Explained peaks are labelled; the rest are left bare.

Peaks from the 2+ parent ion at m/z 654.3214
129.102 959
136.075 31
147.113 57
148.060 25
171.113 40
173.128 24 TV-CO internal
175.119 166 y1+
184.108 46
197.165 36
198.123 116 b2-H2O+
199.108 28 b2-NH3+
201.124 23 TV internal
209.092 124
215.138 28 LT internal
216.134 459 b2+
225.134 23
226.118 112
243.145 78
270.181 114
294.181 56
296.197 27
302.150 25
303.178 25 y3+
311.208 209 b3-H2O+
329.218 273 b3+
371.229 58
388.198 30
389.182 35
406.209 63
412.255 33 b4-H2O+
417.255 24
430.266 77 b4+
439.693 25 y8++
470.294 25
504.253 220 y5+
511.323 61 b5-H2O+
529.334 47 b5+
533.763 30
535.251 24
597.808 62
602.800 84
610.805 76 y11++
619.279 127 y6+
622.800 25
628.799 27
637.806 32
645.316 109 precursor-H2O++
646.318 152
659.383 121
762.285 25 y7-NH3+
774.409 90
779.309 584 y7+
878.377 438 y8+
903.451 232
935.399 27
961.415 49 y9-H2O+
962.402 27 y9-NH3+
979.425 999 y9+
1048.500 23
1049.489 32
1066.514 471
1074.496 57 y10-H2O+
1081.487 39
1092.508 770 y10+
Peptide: SKLTVC[Carbamidomethyl]DNSGAR [0.99]
Formula: C51H90N18O20S; Theoretical neutral mass: 1306.6299 Da; Matched intensity: 59%; Bonds covered: 9 of 11; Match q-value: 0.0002; From protein: Large ribosomal subunit protein uL14 (rplN, A0A0H5B628); Organism: Prevotella intermedia; Peptide ends: one end was not made by the enzyme

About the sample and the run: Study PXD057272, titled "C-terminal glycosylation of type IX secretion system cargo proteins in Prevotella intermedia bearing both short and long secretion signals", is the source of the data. The sample was sourced from Prevotella intermedia ATCC 25611 = DSM 20706. Sample conditions: strain: ATCC 25611; medium: brain-heart infusion and tryptic soy broth with hemin, vitamin K and cysteine; time: 24 h growth. The proteins had been digested by trypsin. Measurements were performed with Orbitrap Fusion Lumos as the instrument.